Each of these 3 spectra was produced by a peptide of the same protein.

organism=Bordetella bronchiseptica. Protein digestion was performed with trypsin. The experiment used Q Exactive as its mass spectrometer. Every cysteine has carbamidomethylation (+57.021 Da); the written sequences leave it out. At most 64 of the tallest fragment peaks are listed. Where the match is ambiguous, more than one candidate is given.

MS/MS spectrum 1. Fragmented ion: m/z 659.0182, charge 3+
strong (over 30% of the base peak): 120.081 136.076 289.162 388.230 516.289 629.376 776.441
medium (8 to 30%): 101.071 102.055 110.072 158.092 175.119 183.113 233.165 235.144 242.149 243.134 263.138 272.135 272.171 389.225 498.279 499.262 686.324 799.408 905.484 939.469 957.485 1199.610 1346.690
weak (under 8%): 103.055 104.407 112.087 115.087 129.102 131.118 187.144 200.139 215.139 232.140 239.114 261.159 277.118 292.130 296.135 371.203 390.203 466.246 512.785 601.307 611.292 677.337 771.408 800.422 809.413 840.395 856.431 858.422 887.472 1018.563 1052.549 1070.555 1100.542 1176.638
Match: VYQTHGIGTLEFLQVGGR [almost certain, 99%]
Fragment matches:
* 101.071 = immonium Q
* 102.055 = immonium E
* 110.072 = immonium H
* 112.087 = immonium R-NH3
* 120.081 = immonium F
* 136.076 = immonium Y
* 158.092 = y1-NH3
* 175.119 = y1
* 187.144 = internal-TL-CO
* 215.139 = internal-TL
* 232.140 = y2
* 233.165 = internal-FL-CO
* 235.144 = a2
* 239.114 = internal-TH
* 242.149 = internal-LQ
* 243.134 = internal-LE
* 261.159 = internal-FL
* 263.138 = b2
* 272.135 = y3-NH3
* 277.118 = internal-EF
* 289.162 = y3
* 292.130 = internal-YQ
* 296.135 = internal-THG
* 371.203 = y4-NH3
* 388.230 = y4
* 390.203 = internal-LEF
* 499.262 = y5-NH3
* 516.289 = y5
* 611.292 = b5-H2O
* 629.376 = y6
* 686.324 = b6
* 776.441 = y7
* 799.408 = b7
* 856.431 = b8
* 887.472 = y8-H2O
* 905.484 = y8
* 939.469 = b9-H2O
* 957.485 = b9
* 1018.563 = y9
* 1052.549 = b10-H2O
* 1070.555 = b10
* 1176.638 = y11
* 1199.610 = b11

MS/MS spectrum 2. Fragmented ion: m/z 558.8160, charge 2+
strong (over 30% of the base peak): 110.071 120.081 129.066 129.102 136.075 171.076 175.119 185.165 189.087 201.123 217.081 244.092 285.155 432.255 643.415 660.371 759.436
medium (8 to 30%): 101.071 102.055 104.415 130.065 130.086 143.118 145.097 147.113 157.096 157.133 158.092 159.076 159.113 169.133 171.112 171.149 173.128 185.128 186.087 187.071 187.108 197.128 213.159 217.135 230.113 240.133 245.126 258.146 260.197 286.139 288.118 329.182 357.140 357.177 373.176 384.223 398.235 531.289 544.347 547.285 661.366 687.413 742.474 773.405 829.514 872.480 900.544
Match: TDASVVGQVLK [almost certain, 99%]
Fragment matches:
* 101.071 = immonium Q
* 129.102 = y1-H2O
* 130.086 = y1-NH3
* 147.113 = y1
* 189.087 = a2
* 217.081 = b2
* 240.133 = internal-ASV-H2O
* 258.146 = internal-ASV
* 260.197 = y2
* 285.155 = internal-VGQ
* 288.118 = b3
* 357.140 = b4-H2O
* 384.223 = internal-VVGQ
* 544.347 = y5
* 643.415 = y6
* 742.474 = y7
* 829.514 = y8
* 900.544 = y9

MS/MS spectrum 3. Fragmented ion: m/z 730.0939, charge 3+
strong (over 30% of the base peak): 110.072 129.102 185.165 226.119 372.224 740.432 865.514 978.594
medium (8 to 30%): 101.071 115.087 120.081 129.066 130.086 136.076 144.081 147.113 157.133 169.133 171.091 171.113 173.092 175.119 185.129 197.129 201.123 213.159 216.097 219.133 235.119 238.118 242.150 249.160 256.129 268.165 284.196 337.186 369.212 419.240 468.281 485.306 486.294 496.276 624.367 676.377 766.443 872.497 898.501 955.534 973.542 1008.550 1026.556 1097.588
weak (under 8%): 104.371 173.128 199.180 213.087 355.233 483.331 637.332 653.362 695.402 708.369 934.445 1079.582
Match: VIAAKPDAVLIAGAGTPSALPQK [almost certain, 99%]
Fragment matches:
* 101.071 = immonium Q
* 129.066 = internal-AG
* 129.102 = y1-H2O
* 130.086 = y1-NH3
* 147.113 = y1
* 157.133 = internal-IA-CO
* 171.113 = internal-AV
* 185.129 = internal-IA
* 185.165 = a2
* 213.087 = internal-PD
* 213.159 = b2
* 226.119 = internal-PQ
* 238.118 = internal-GTP-H2O
* 242.150 = internal-IAG
* 256.129 = internal-GTP
* 284.196 = b3
* 355.233 = b4
* 369.212 = internal-PSAL
* 372.224 = y3
* 468.281 = y4-NH3
* 483.331 = b5
* 485.306 = y4
* 496.276 = internal-PDAVL
* 695.402 = b7
* 740.432 = y7
* 766.443 = b8
* 865.514 = b9
* 898.501 = y9
* 978.594 = b10
* 1008.550 = y11-H2O
* 1026.556 = y11
* 1079.582 = y12-H2O
* 1097.588 = y12

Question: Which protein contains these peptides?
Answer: Periplasmic-binding protein domain protein (L490_1966, A0ABR4RDQ4).

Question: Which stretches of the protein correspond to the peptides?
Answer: TDASVVGQVLK (196-206), VIAAKPDAVLIAGAGTPSALPQK (207-229), VYQTHGIGTLEFLQVGGR (240-257).

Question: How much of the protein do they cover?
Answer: 52 out of 386 residues (13%).